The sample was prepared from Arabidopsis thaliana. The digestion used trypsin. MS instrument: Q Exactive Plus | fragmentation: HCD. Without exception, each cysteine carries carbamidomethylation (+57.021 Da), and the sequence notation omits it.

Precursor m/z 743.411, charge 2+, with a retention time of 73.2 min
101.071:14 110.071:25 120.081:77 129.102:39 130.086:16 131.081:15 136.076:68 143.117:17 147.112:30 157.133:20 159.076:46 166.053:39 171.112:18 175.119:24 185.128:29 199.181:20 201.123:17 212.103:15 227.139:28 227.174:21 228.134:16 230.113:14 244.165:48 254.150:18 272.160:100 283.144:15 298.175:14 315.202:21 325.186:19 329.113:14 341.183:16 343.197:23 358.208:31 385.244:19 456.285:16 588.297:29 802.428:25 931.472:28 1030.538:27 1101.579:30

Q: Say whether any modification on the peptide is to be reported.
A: Negative.

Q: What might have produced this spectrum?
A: {"SALLAVETLTENPK": 0.99}

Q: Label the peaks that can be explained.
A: 129.102 = y1-H2O, 130.086 = y1-NH3, 131.081 = a2, 143.117 = internal AV-CO, 147.112 = y1, 157.133 = internal AL-CO, 159.076 = b2, 171.112 = internal AV, 185.128 = internal AL, 199.181 = internal LL-CO, 212.103 = internal NP, 227.139 = y2-NH3, 227.174 = internal LL, 244.165 = y2, 254.150 = b3-H2O, 272.160 = b3, 341.183 = y3-NH3, 358.208 = y3, 385.244 = b4, 456.285 = b5, 588.297 = y5, 802.428 = y7, 931.472 = y8, 1030.538 = y9, 1101.579 = y10

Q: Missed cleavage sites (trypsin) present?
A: There are none.